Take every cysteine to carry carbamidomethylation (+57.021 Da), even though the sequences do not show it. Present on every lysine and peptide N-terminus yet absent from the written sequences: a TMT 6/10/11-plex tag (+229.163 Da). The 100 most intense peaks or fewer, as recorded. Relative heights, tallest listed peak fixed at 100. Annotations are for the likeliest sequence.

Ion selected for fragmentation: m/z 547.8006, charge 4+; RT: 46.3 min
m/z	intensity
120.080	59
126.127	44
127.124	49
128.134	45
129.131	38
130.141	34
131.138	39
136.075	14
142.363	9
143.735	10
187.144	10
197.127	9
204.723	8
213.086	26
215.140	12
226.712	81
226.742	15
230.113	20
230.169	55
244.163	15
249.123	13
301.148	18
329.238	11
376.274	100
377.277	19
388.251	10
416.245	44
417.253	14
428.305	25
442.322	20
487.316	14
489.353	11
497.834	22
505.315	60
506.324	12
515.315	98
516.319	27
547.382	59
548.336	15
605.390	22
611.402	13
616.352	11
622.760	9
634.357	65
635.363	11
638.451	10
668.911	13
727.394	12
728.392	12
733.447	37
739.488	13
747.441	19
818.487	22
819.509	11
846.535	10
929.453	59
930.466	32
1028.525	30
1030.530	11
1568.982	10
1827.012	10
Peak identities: y1 (376.274), y2 (505.315), y3 (634.357), y4 (747.441), b1 (416.245), b2 (515.315), b4 (727.394), b6 (929.453), b7 (1028.525), y3-H2O (616.352), a1 (388.251), a2 (487.316), internal IT-CO (187.144), internal VP (197.127), internal PD (213.086), internal IT (215.140), internal TQ (230.113), internal TQA (301.148), tag ion (230.169), reporter ion (126.127), reporter ion (127.124), reporter ion (128.134), reporter ion (129.131), reporter ion (130.141), reporter ion (131.138), y1 13C (377.277), b1 13C (417.253), y2 13C (506.324), b2 13C (516.319), y3 13C (635.363), b4 13C (728.392), b6 13C (930.466)
Putative peptide: WVPDSDVITQALEEK 0.99
Modifications: only the fixed ones; Precursor mass error: -4.4 ppm; Share of listed intensity explained: 64%; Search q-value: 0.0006

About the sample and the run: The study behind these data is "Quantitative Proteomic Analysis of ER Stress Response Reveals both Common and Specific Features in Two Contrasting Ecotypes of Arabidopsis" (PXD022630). Taxonomy: Arabidopsis thaliana. Experimental condition: material: whole seedlings. Proteins were digested with trypsin. Data were collected with HCD fragmentation on Q Exactive.